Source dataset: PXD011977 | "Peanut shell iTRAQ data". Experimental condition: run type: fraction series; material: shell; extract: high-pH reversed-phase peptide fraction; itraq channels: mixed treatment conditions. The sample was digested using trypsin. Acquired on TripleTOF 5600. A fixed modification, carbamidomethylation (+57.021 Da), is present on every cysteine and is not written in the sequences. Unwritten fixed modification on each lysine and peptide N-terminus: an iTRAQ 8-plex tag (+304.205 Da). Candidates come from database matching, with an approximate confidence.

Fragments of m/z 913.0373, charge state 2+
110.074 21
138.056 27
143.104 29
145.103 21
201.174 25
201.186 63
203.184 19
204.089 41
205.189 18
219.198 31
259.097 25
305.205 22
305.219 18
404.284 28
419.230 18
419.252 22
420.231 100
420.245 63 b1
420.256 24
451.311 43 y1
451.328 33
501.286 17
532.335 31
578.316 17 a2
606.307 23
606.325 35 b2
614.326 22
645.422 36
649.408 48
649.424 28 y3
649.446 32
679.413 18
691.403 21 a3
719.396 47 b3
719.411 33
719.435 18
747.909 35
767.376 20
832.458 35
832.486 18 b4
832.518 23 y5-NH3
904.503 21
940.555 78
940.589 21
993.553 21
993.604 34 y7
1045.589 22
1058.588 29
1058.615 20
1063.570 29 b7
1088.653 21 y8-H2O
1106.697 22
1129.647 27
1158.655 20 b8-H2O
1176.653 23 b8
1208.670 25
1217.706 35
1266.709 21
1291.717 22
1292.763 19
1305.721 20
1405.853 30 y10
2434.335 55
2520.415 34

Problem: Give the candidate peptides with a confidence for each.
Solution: DWLIGSSLPTK [very strong]

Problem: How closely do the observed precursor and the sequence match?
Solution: The theoretical m/z is 913.0376, which gives an error of -0.3 ppm.